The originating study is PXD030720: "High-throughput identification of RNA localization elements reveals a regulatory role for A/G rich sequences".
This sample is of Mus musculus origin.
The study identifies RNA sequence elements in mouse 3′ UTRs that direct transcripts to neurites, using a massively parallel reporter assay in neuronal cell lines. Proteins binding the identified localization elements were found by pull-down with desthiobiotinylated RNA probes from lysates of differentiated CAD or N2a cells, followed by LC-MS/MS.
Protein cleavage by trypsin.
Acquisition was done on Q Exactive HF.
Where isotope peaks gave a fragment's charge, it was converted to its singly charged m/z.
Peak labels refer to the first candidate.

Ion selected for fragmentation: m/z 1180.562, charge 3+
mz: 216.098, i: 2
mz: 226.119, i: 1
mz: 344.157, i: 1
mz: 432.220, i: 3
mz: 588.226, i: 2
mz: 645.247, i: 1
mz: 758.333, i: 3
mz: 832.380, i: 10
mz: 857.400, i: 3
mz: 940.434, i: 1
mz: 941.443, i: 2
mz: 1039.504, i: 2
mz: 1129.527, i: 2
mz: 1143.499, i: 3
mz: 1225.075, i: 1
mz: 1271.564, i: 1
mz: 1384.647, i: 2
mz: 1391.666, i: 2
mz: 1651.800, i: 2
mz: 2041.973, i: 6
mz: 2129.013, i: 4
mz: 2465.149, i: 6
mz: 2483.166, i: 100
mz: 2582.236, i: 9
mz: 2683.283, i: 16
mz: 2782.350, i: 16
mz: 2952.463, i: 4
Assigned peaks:
432.22  y3 +QER
832.38  y7
1143.50  y10 +SSH
1271.56  y11 +Q
1384.65  y12 +L
2041.97  y19
2129.01  y20 +S
1129.53  y21++ +E
2483.17  y23 +PQ
2582.24  y24 +V
2683.28  y25 +T
2782.35  y26 +V
1391.67  y26++
2952.46  y28 +GI
216.10  b2 +SQ
344.16  b3 +Q
588.23  b5 +DE
645.25  b6 +G
758.33  b7 +I
857.40  b8 +V
2465.15  y23-H2O
940.43  b9-H2O
1039.50  b10-H2O
226.12  internal PQ
Best candidate: SQQDEGIVTVPQESPTASSLTLQSSHPTSDQER (almost certain, 99%)
PTMs: none | Elemental formula: C145H235N43O60 | Theoretical neutral mass: 3538.6659 Da | Explained intensity: 97% | Bonds covered: 16 of 32 | Species: Mus musculus